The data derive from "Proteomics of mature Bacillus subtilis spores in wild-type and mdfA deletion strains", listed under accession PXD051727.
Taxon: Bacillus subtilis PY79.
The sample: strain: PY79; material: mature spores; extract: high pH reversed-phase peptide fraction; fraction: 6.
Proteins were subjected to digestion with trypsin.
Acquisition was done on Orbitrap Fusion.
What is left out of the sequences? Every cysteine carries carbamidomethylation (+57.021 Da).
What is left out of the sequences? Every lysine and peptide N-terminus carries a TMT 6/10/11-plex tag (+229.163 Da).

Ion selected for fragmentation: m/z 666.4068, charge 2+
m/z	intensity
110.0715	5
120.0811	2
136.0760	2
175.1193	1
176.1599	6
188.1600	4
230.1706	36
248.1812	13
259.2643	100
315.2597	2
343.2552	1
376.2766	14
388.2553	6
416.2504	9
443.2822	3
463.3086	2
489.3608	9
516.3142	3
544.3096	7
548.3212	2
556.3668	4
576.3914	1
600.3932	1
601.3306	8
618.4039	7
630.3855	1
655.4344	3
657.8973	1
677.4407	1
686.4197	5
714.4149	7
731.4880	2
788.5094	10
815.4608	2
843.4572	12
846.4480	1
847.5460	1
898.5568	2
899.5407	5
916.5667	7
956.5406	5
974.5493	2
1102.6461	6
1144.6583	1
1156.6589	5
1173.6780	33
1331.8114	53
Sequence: WQGIELK (prob. 99%)
Elemental formula: C57[13C]8H104N12[15N]2O15
Error: -1.8 ppm
Matched intensity: 51%
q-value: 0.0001
Source protein: DNA polymerase I (polA, O34996)
Residues whose order the peaks leave open: none
Peak labels:
230.1706: intact tag
376.2766: y1
388.2553: a1
416.2504: b1
489.3608: y2
516.3142: a2
544.3096: b2
600.3932: y3-18
601.3306: b3
618.4039: y3
657.8973: parent-17^2
686.4197: a4
714.4149: b4
731.4880: y4
788.5094: y5
815.4608: a5
843.4572: b5
898.5568: y6-18
899.5407: y6-17
916.5667: y6
956.5406: b6
1331.8114: parent